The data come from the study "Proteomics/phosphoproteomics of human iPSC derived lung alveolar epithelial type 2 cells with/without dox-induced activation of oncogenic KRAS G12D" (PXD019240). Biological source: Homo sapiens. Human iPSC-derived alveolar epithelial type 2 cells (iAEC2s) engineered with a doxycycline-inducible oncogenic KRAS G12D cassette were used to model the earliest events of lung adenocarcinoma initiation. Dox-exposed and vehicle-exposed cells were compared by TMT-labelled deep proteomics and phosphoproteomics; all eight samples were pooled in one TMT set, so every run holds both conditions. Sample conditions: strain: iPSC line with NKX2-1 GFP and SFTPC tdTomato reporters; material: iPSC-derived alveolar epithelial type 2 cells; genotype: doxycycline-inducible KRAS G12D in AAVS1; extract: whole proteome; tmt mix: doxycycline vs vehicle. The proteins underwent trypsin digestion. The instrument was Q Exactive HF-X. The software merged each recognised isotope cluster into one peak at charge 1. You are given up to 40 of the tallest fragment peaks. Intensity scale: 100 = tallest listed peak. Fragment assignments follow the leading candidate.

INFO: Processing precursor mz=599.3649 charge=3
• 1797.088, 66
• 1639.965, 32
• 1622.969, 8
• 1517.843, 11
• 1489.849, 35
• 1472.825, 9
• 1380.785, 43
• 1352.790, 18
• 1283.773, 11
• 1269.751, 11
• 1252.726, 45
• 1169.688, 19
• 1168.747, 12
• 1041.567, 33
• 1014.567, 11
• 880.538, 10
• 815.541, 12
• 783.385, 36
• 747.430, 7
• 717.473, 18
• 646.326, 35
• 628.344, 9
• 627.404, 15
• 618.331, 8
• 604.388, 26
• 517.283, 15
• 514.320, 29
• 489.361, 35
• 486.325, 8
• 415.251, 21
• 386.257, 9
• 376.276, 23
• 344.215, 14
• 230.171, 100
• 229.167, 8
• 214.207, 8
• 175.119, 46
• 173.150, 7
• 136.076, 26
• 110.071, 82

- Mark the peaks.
  y1 175.12
y5 628.34
y8 1169.69
b1 344.22
b2 415.25
b3 514.32
b4 627.40
b7 1168.75
a3 486.33
whole tag 230.17

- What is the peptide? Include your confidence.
  [TMT6plex]-NAVLPSK[TMT6plex]PLQDR - 0.99

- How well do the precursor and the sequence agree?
  The theoretical value, m/z 599.3647, yields a relative error of +0.4 ppm.

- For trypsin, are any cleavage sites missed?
  None were missed.

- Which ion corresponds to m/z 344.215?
  The peak at m/z 344.215 comes from b1, that is, the first residue (N), charge 1+.

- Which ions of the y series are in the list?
  y1, y5 and y8.